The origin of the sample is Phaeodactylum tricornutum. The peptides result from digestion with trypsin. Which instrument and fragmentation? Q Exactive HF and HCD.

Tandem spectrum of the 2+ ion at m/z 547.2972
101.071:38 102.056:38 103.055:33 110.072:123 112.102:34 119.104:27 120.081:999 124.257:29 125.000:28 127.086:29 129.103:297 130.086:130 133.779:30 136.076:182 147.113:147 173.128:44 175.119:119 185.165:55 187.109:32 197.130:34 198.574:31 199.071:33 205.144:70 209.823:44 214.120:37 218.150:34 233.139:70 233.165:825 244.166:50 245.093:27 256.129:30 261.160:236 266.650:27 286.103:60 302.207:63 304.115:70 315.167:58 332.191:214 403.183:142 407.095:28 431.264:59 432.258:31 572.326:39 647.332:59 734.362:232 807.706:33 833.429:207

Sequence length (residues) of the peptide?
Number of residues: 10.

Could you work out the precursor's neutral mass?
A neutral mass of 1092.580 Da follows from (m/z − 1.00728) × 2.

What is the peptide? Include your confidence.
FIVSSEVNAK, 99%

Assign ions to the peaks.
102.056 imm(E); 120.081 imm(F); 129.103 y1-H2O+; 130.086 y1-NH3+; 147.113 y1+; 187.109 int. VS; 214.120 int. VN; 218.150 y2+; 233.165 a2+; 261.160 b2+; 286.103 int. SSE-H2O; 304.115 int. SSE; 315.167 y3-NH3+; 332.191 y3+; 403.183 int. VSSE; 431.264 y4+; 647.332 y6+; 734.362 y7+; 833.429 y8+